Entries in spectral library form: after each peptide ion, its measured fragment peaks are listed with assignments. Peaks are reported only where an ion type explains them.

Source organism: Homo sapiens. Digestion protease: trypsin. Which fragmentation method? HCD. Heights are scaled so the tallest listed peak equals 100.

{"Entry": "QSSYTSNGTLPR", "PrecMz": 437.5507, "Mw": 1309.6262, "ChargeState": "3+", "ions": [[136.076, 51, "Imm-Y"], [175.120, 33, "y1"], [198.088, 10, "b2-H2O"], [199.072, 9, "b2-NH3"], [216.099, 14, "b2"], [255.146, 25, "y2-NH3"], [272.173, 100, "y2"], [285.120, 14, "b3-H2O"], [385.257, 68, "y3"], [448.185, 24, "b4-H2O"], [466.197, 7, "b4"], [486.306, 27, "y4"], [525.314, 9, "y5-H2O"], [543.328, 57, "y5"], [549.234, 13, "b5-H2O"], [639.362, 16, "y6-H2O"], [640.349, 18, "y6-NH3"], [657.371, 24, "y6"], [726.396, 12, "y7-H2O"], [727.379, 20, "y7-NH3"], [827.436, 8, "y8-H2O"]]}
Confidence in the match: 99%

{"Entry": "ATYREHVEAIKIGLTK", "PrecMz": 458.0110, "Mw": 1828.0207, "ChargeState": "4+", "ions": [[129.102, 89, "y1-H2O"], [130.086, 18, "y1-NH3"], [145.097, 13, "a2"], [147.112, 22, "y1"], [173.092, 11, "b2"], [201.122, 9, "y4-NH3++"], [229.118, 9, "int VE"], [230.149, 13, "y2-H2O"], [248.159, 32, "y2"], [266.178, 9, "y5++"], [379.681, 38, "b6++"], [418.264, 86, "y4"], [422.285, 12, "y8++"], [429.214, 18, "b7++"], [453.507, 9, "precursor-H2O++++"], [453.757, 9, "precursor-NH3++++"], [454.008, 11, "precursor-NH3++++ iso1"], [471.260, 12, "b12+++"], [477.801, 11, "y9-H2O++"], [486.807, 14, "y9++"], [493.736, 58, "b8++"], [529.255, 100, "b9++"], [531.348, 40, "y5"], [552.984, 44, "y14+++"], [585.797, 11, "b10++"], [586.666, 33, "y15+++"], [659.442, 20, "y6"], [758.355, 42, "b6"], [843.560, 11, "y8"], [972.605, 9, "y9"], [1057.501, 13, "b9"], [1170.587, 14, "b10"]]}
Confidence in the match: 99%

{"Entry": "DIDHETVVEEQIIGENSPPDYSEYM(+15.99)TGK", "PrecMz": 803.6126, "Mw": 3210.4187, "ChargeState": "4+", "ions": [[258.109, 11, "int EQ"], [310.140, 9, "int PPD"], [387.150, 10, "int EEQ"], [388.147, 14, "int GENS"], [584.263, 18, "b10++"], [615.279, 13, "y5"], [620.278, 11, "y11-CH4SO++"], [648.291, 17, "b11++"], [652.279, 100, "y11++"], [704.833, 15, "b12++"], [711.289, 9, "b6"], [744.322, 11, "y6"], [792.353, 14, "b7-H2O"], [810.362, 38, "b7"], [831.355, 24, "y7"], [902.389, 11, "y16++"], [909.429, 51, "b8"], [994.419, 10, "y8"], [1038.474, 33, "b9"], [1167.516, 16, "b10"], [1206.494, 40, "y10"], [1295.575, 40, "b11"], [1303.552, 41, "y11"], [1408.661, 16, "b12"], [1521.744, 9, "b13"]]}
Confidence in the match: 99%